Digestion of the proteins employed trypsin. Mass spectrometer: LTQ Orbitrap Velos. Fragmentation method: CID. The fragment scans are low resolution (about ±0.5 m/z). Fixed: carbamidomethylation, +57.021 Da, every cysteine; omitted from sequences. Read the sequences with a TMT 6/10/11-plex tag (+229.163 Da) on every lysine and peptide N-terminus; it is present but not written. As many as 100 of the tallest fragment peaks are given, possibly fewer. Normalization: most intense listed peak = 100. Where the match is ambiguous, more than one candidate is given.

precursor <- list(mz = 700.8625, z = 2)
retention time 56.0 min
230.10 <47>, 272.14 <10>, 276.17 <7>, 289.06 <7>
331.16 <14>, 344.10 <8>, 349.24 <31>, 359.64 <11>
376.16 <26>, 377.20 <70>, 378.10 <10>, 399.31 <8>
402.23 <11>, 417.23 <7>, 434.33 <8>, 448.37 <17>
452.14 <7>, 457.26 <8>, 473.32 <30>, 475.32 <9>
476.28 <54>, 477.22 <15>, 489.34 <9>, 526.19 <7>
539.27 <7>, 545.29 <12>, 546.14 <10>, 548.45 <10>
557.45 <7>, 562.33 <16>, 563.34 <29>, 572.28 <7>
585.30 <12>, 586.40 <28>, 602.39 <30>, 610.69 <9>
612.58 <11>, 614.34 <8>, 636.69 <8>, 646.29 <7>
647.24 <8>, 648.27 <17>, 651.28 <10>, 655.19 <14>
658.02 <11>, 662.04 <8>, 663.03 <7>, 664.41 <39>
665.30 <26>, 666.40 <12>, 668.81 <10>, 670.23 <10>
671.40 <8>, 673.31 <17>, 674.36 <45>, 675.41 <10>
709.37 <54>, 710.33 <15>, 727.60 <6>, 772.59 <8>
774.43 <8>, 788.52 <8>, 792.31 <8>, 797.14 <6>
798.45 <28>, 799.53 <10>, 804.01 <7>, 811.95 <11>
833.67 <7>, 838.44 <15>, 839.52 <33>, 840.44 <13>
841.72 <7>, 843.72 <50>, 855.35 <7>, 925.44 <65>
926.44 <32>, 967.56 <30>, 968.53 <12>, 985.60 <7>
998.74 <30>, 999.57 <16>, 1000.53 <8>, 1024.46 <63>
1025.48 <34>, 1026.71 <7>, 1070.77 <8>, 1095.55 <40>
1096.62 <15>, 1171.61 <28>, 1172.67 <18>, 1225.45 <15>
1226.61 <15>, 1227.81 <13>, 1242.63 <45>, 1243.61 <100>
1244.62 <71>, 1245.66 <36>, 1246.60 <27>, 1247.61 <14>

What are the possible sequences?
- FVSEFQQMR	secure

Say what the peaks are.
289.06 y2-17 | 349.24 a1 | 377.20 b1 | 378.10 b1 isotope | 417.23 y3-17 | 434.33 y3 | 448.37 a2 | 476.28 b2 | 477.22 b2 isotope | 545.29 b3-18 or y4-17 | 562.33 y4 | 563.34 b3 | 674.36 b4-18 | 675.41 b4-18 isotope | 709.37 y5 | 710.33 y5 isotope | 838.44 y6 | 839.52 b5 | 840.44 b5 isotope | 925.44 y7 | 926.44 y7 isotope | 967.56 b6 | 968.53 b6 isotope | 1024.46 y8 | 1025.48 y8 isotope | 1095.55 b7 | 1096.62 b7 isotope